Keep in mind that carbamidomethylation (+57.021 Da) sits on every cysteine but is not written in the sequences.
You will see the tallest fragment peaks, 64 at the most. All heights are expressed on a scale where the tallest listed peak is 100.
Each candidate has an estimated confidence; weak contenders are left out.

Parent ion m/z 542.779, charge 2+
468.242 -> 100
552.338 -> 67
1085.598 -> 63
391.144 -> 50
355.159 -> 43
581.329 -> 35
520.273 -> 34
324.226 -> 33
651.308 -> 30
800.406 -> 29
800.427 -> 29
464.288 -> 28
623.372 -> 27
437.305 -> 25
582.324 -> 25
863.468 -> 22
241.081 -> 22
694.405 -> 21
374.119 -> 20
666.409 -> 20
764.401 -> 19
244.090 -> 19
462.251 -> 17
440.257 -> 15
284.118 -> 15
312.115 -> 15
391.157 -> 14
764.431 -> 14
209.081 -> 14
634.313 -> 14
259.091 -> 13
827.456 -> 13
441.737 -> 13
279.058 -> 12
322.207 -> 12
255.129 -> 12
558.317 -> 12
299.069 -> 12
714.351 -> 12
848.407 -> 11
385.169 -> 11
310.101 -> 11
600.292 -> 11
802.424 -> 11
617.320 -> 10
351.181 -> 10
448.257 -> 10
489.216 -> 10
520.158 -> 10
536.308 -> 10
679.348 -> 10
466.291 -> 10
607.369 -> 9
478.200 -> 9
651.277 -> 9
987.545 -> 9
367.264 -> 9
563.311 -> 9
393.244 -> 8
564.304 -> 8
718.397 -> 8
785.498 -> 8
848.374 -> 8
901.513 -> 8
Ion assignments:
mz,ion
391.14,y3
617.32,y5
827.46,y7
355.16,b4
468.24,b5
581.33,b6
694.41,b7
259.09,y2-17
374.12,y3-17
600.29,y5-17
563.31,b6-18
324.23,PIL internal
552.34,PILID internal
Candidate: ADAPILIDQE
Assignment confidence: secure, 98%
Elemental formula: C47H77N11O18 | Calculated mass: 1083.5448 Da | Matched intensity: 35% | Bond coverage: 5 of 9 | Source protein: beta-N-acetylhexosaminidase (CCNA_02085, A0A0H3C9G9) | Species: Caulobacter vibrioides | Neutral mass: 1083.543 Da | Specificity: one end was not made by the enzyme

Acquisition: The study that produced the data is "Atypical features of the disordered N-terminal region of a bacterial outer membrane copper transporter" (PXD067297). The sample comes from Caulobacter vibrioides NA1000. Experimental condition: strain: NA1000; medium: PYE. Proteolytic enzyme: trypsin. Spectra from timsTOF Pro.